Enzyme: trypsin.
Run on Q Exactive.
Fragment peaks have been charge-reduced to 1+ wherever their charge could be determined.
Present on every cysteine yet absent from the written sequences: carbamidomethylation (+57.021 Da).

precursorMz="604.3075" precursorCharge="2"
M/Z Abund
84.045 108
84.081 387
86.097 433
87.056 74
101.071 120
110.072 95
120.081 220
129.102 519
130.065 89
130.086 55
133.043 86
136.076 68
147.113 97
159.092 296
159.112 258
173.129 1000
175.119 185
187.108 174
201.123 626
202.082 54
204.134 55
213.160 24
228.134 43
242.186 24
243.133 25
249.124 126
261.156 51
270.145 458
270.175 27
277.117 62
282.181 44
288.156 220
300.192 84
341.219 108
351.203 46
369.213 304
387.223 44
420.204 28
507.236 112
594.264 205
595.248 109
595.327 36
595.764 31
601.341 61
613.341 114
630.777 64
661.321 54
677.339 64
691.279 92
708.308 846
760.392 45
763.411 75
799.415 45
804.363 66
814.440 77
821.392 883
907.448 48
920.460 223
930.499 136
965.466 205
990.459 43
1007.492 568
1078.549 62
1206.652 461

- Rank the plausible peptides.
  SLSVLNSSNMR
Conf.: 0.99

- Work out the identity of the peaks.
  imm. L/I 86.097, imm. N 87.056, internal-SV-CO 159.112, a2+ 173.129, y1+ 175.119, internal-SV 187.108, b2+ 201.123, internal-NS 202.082, internal-VL 213.160, internal-LN 228.134, b3-H2O+ 270.145, internal-LSV-H2O 282.181, b3+ 288.156, internal-LSV 300.192, b4-H2O+ 369.213, b4+ 387.223, y3+ 420.204, y4+ 507.236, y5+ 594.264, y6-NH3+ 691.279, y6+ 708.308, y7-NH3+ 804.363, y7+ 821.392, y8+ 920.460, y9-NH3+ 990.459, y9+ 1007.492

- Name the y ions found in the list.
  y1, y3, y4, y5, y6, y7, y8 and y9.

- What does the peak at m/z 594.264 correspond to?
  m/z 594.264 = y5+; the last 5 residues (SSNMR), charge 1+.

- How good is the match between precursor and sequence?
  The expected m/z is 604.3086, making the error -1.8 ppm.

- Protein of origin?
  Replication protein A subunit (NEMVEDRAFT_v1g171280, A7SJL0), residues 401 to 411.